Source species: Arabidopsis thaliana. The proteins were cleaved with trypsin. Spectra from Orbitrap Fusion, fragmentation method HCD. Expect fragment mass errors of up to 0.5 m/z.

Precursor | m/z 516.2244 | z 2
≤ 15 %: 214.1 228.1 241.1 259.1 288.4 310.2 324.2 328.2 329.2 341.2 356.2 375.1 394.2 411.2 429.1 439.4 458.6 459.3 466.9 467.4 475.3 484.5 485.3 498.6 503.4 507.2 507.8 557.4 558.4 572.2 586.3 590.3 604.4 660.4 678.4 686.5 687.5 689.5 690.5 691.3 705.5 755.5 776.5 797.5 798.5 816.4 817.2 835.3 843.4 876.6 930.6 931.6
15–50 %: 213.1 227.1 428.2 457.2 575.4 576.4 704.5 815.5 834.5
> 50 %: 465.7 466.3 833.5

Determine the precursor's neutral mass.
1030.434 Da, i.e. (m/z − 1.00728) × 2.

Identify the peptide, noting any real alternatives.
TPEEFSQGH [secure]

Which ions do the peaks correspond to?
465.7: y8²⁺
833.5: y7
704.5: y6
575.4: y5
213.1: y2
457.2: b4
428.2: y4
834.5: y7+i
576.4: y5+i
815.5: y7-H2O
705.5: y6+i
328.2: b3
341.2: y3
930.6: y8
324.2: y3-NH3
429.1: y4+i
310.2: b3-H2O
931.6: y8+i
604.4: b5
586.3: b5-H2O
691.3: b6
876.6: b8

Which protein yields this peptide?
Thiosulfate sulfurtransferase 16, chloroplastic (STR16, Q39129), residues 31 to 39; the same sequence is also encoded elsewhere (other genes: 2).

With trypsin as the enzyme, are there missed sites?
Zero missed sites.

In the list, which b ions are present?
b3, b4, b5, b6 and b8.

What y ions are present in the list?
y2, y3, y4, y5, y6, y7 and y8.